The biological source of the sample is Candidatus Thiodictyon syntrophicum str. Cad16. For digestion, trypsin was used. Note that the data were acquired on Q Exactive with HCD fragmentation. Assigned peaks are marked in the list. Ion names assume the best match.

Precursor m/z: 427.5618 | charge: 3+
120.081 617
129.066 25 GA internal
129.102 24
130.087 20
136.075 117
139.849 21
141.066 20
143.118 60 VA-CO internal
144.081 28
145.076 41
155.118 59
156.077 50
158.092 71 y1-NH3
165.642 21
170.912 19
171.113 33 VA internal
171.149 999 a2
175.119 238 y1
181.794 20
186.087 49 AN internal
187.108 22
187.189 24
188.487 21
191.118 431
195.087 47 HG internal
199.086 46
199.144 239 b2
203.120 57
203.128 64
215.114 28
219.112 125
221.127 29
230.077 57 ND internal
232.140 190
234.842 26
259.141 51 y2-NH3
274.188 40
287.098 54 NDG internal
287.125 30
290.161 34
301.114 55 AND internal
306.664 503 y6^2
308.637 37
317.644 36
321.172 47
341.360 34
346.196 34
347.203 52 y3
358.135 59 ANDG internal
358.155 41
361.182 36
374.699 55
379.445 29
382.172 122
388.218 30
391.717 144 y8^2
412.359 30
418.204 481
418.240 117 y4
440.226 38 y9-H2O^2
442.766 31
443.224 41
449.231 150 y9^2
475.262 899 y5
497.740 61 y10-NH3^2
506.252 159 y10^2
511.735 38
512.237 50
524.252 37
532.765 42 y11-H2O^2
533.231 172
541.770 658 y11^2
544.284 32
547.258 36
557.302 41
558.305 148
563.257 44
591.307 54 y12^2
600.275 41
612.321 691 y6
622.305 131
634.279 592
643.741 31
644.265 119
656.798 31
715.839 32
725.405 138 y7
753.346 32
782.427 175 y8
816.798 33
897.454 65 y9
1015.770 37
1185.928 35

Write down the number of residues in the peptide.
Number of residues: 13.

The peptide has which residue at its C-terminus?
The residue is arginine (R).

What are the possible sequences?
VVANDGLHGAATR
Est. probability: 99%
Likely also present: AFTDGEGR, charge 2, m/z 426.70; its peaks: 219.112 -> b2, 232.140 -> y2, 361.182 -> y3, 418.204 -> y4, 533.231 -> y5, 634.279 -> y6